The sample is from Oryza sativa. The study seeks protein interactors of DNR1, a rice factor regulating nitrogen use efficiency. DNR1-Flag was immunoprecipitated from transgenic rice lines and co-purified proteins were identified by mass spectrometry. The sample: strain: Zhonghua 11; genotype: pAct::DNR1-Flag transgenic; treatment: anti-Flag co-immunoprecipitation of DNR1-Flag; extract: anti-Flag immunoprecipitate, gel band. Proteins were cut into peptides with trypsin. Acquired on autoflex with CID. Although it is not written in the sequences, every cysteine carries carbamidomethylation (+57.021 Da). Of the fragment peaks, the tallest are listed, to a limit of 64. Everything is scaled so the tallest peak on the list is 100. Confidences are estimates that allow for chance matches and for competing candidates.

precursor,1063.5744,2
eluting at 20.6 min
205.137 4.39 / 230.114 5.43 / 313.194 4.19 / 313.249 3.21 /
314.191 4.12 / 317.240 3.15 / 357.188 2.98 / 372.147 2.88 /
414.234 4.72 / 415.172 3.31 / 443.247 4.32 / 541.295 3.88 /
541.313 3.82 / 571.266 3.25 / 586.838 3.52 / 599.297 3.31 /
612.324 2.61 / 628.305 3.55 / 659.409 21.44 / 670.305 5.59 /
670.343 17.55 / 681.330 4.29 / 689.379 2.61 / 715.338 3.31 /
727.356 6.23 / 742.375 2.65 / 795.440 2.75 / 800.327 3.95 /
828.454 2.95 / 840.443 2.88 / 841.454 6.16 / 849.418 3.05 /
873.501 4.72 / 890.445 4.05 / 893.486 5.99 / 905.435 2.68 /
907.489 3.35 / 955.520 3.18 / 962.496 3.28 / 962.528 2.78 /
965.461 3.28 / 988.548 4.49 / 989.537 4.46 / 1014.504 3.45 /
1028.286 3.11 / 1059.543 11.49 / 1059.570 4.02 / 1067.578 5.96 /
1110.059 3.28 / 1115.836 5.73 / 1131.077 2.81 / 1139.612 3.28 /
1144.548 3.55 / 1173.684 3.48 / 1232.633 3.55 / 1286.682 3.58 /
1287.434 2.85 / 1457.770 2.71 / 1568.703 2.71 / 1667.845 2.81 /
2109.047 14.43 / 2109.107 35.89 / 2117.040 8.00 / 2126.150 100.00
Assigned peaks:
* 659.409 = y6
* 873.501 = y8
* 988.548 = y9
* 1059.570 = y10
* 586.838 = y11²⁺
* 1286.682 = y12
* 907.489 = y17²⁺
* 541.295 = b6
* 670.343 = b7
* 727.356 = b8
* 840.443 = b9
* 1067.578 = b11
* 2126.150 = p
Possible peptides:
1) AVAAEVEGLNIADDVTQLIGK (99%)
Mods: none | Molecular formula: C92H156N24O33 | Matched intensity: 43% | Backbone bonds with an ion: 10 of 20 | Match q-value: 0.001 | Protein match: Cysteine synthase (Os01g0978100, B9EX17) | Position in protein: 67-87 | Precursor neutral mass: 2125.134 Da | Peptide ends: one end was not made by the enzyme